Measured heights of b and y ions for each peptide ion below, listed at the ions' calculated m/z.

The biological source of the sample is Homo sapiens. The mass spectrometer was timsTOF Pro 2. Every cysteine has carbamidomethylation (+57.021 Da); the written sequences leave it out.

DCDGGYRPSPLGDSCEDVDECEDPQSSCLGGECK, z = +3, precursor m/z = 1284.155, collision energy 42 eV
663.313/0.34 [y6]
990.889/0.57 [b18++]
1048.402/0.79 [b19++]
1192.939/1.00 [b21++]
1222.519/0.75 [y11]
1288.462/0.43 [y22++]
1314.973/0.79 [b23++]
1390.569/0.41 [b13]
1466.589/0.39 [y13]

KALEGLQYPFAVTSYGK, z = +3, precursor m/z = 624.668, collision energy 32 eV
367.198/0.13 [y3]
454.230/0.64 [y4]
485.256/0.74 [y9++]
555.277/0.26 [y5]
609.830/0.30 [b11++]
612.372/0.13 [b6]
725.383/0.68 [y7]
872.451/1.00 [y8]
903.493/0.12 [b8]
969.504/0.12 [y9]
1132.567/0.13 [y10]

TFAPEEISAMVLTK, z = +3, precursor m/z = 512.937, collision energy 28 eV
248.160/0.42 [y2]
249.123/0.78 [b2]
320.160/0.23 [b3]
361.245/0.71 [y3]
375.215/0.40 [y7++]
417.213/0.26 [b4]
460.313/0.42 [y4]
496.278/0.38 [y9++]
546.256/0.37 [b5]
591.353/0.29 [y5]
609.326/0.49 [y11++]
662.391/0.61 [y6]
675.298/0.40 [b6]
749.423/1.00 [y7]
862.507/0.10 [y8]

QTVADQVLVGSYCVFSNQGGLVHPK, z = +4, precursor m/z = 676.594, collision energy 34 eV
244.166/0.79 [y2]
400.219/0.34 [b4]
515.246/1.00 [b5]
592.315/0.22 [y11++]
641.849/0.08 [y12++]
643.305/0.55 [b6]
650.398/0.17 [y6]
707.420/0.35 [y7]
742.373/0.24 [b7]
803.396/0.40 [y14++]
855.457/0.34 [b8]
954.525/0.10 [b9]
1036.553/0.24 [y10]
1183.622/0.27 [y11]
1442.721/0.29 [y13]

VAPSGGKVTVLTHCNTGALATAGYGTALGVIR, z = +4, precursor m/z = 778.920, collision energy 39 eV
268.166/0.44 [b3]
288.203/0.34 [y2]
355.198/0.44 [b4]
387.271/1.00 [y3]
444.293/0.88 [y4]
557.377/0.99 [y5]
597.336/0.41 [b7]
624.359/0.55 [b13++]
625.349/0.48 [y13++]
628.414/0.41 [y6]
696.404/0.28 [b8]
729.462/0.71 [y7]
761.396/0.28 [b15++]
786.483/0.51 [y8]
875.949/0.64 [b18++]
932.491/0.88 [b19++]
933.481/0.53 [y19++]
949.547/0.13 [y9]
968.009/0.76 [b20++]
1006.568/0.83 [y10]
1018.533/0.26 [b21++]
1077.605/0.29 [y11]
1082.563/0.63 [b23++]
1158.610/0.13 [y23++]
1178.653/0.12 [y12]
1249.690/0.49 [y13]

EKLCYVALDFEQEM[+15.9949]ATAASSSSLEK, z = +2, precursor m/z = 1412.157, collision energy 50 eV
476.271/0.36 [y4]
737.368/0.34 [y7]
879.442/1.00 [y9]
1198.562/0.37 [y12]
1625.752/0.78 [b13]

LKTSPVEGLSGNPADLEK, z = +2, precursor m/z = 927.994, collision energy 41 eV
343.234/0.14 [b3]
389.239/1.00 [y3]
430.266/0.70 [b4]
504.266/0.40 [y4]
626.387/0.25 [b6]
672.356/0.66 [y6]
755.430/0.25 [b7]
812.451/0.30 [b8]
843.421/0.60 [y8]
930.453/0.60 [y9]
1043.537/0.55 [y10]
1100.558/0.11 [y11]
1183.632/0.26 [b12]
1229.601/0.50 [y12]
1425.722/0.11 [y14]
1466.749/0.11 [b15]
1512.754/0.42 [y15]

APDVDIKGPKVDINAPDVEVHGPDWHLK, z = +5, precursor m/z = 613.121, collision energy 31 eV
383.193/0.47 [b4]
495.251/1.00 [y8++]
498.219/0.09 [b5]
511.287/0.40 [b10++]
544.785/0.93 [y9++]
560.822/0.43 [b11++]
583.335/0.56 [y4]
618.335/0.67 [b12++]
658.841/0.25 [y11++]
698.362/0.09 [y5]
716.354/0.09 [y12++]
731.899/0.21 [b14++]
764.881/0.36 [y13++]
767.417/0.58 [b15++]
796.420/0.09 [b8]
800.399/0.45 [y14++]
852.436/0.43 [y7]
893.473/0.12 [b9]
971.476/0.28 [y17++]
989.495/0.22 [y8]
1105.576/0.27 [b21++]

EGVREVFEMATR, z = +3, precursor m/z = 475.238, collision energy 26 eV
276.167/0.18 [y2]
286.145/0.16 [b5++]
347.204/0.46 [y3]
409.214/0.29 [b7++]
442.241/0.18 [b4]
478.244/1.00 [y4]
569.787/0.31 [y9++]
571.283/0.32 [b5]
607.287/0.80 [y5]
619.322/0.34 [y10++]
647.832/0.36 [y11++]
670.352/0.57 [b6]
754.355/0.46 [y6]
817.420/0.15 [b7]
853.424/0.11 [y7]
946.463/0.05 [b8]
1077.503/0.11 [b9]

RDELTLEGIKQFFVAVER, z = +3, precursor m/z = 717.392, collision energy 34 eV
308.158/0.55 [b5++]
401.178/0.11 [b3]
429.222/0.49 [b7++]
457.733/0.73 [b8++]
474.267/0.69 [y4]
514.262/0.45 [b4]
562.317/0.96 [y9++]
573.336/0.11 [y5]
615.310/0.22 [b5]
642.351/1.00 [b11++]
647.369/0.24 [y11++]
711.891/0.24 [y12++]
720.404/0.32 [y6]
728.394/0.29 [b6]
857.436/0.56 [b7]
867.472/0.24 [y7]
875.499/0.48 [y15++]
914.458/0.45 [b8]
988.528/0.43 [b17++]
995.531/0.54 [y8]
997.533/0.27 [y17++]
1027.542/0.22 [b9]
1123.626/0.53 [y9]